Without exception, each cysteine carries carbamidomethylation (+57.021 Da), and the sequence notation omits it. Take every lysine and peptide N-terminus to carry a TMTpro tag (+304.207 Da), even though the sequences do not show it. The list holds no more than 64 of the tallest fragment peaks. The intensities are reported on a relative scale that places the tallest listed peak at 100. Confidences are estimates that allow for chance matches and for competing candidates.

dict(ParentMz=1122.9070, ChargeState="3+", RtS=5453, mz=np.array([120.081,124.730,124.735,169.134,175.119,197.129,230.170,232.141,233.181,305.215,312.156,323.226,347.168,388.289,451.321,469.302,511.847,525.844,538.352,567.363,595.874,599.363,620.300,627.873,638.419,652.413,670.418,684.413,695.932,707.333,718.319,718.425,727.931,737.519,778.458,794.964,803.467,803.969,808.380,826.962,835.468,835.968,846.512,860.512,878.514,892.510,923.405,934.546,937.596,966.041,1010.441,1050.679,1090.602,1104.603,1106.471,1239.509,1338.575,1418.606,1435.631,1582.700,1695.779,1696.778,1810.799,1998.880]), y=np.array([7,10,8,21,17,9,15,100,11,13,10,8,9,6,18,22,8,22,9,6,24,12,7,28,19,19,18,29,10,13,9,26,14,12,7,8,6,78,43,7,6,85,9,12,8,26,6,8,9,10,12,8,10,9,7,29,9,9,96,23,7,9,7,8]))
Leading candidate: unidentified

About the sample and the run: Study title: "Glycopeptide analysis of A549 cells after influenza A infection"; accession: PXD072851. Sample conditions: organism: Homo sapiens; influenza A virus; strain: A549; material: cells; fraction: F14. Proteins were digested with trypsin. MS/MS fragmentation: HCD.